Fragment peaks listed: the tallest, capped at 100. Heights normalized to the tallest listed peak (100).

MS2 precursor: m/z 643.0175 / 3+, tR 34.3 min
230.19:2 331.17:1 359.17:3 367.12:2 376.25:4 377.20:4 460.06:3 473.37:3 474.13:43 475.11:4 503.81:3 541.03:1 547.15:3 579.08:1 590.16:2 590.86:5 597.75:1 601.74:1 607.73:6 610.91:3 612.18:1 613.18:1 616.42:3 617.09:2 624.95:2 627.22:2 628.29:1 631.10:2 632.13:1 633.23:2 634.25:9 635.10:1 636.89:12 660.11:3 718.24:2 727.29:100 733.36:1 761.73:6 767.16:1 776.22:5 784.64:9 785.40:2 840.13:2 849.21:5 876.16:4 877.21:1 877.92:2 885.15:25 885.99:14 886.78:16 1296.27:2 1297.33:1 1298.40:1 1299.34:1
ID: [TMT6plex]-EN[Deamidated]GESSSSWK[TMT6plex]K[TMT6plex]
How sure: very strong
Modifications: a TMT 6/10/11-plex tag on the N-terminus, deamidation on N2, a TMT 6/10/11-plex tag on K10 and a TMT 6/10/11-plex tag on K11
Chemical formula: C75[13C]12H138N17[15N]3O28
Calculated monoisotopic mass: 1926.0303 Da
Error: +0.2 ppm
Matched intensity: 57%
Backbone bonds with an ion: 7 of 10
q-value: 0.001
Source protein: Calcium/calmodulin-dependent protein kinase type 1D (Camk1d, Q8BW96)
Neutral mass: 1926.031 Da
Residues whose order the peaks leave open: G3-E4, S8-K10
Explained peaks: y9²⁺ = 727.29, b2 = 474.13, parent-H2O³⁺ = 636.89, y7²⁺ = 634.25, y10²⁺ = 784.64, y6²⁺ = 590.86, b2 iso1 = 475.11, y1 = 376.25, y4²⁺ = 503.81, y5²⁺ = 547.15, b4 = 660.11

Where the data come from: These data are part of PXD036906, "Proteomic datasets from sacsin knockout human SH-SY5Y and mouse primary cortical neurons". The sample under study is from Mus musculus. The enzyme used for digestion was trypsin. How were the ions fragmented? By CID. Low-resolution MS/MS; allow 0.5 m/z on fragment masses.